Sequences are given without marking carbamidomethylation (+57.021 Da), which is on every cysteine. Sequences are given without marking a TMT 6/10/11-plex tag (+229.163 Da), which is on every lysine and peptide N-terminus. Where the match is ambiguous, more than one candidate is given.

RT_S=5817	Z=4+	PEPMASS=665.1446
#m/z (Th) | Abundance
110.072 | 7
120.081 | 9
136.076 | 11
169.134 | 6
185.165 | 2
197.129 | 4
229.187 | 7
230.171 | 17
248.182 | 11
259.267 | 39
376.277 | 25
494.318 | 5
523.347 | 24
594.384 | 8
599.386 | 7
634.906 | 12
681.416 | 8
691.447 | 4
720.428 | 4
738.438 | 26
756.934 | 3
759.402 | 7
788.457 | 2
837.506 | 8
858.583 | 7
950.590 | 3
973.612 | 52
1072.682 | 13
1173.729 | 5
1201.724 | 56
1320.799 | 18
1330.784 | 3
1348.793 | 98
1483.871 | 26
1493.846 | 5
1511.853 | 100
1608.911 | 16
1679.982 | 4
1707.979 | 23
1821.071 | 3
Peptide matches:
#1 KGTLN[+0.9840]VEFYPVLVGSAFK [99%]
Mods: deamidation on N5; Elemental formula: C118[13C]12H204N23[15N]3O32; Calculated monoisotopic mass: 2656.5449 Da; Matched intensity: 84%; Bond coverage: 14 of 17; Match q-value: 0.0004; Protein: Elongation factor G (fusA, P80868); Protein's organism: Bacillus subtilis; Residues whose order the peaks leave open: K1-L4
Peak labels:
ion	m/z
F immonium	120.081
Y immonium	136.076
internal PV-28	169.134
internal PV	197.129
whole tag	230.171
y1	376.277
y2	523.347
y3	594.384
y4	681.416
y5-18	720.428
y5	738.438
y6	837.506
b4	858.583
y7	950.590
b5	973.612
b6	1072.682
a7	1173.729
b7	1201.724
a8	1320.799
b8-18	1330.784
b8	1348.793
a9	1483.871
b9-18	1493.846
b9	1511.853
b10	1608.911
a11	1679.982
b11	1707.979
b12	1821.071

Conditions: The specimen is from Bacillus subtilis PY79. Experimental condition: strain: PY79; material: mature spores; extract: high pH reversed-phase peptide fraction; fraction: 7. Proteins were proteolysed with trypsin. Data were collected on Orbitrap Fusion.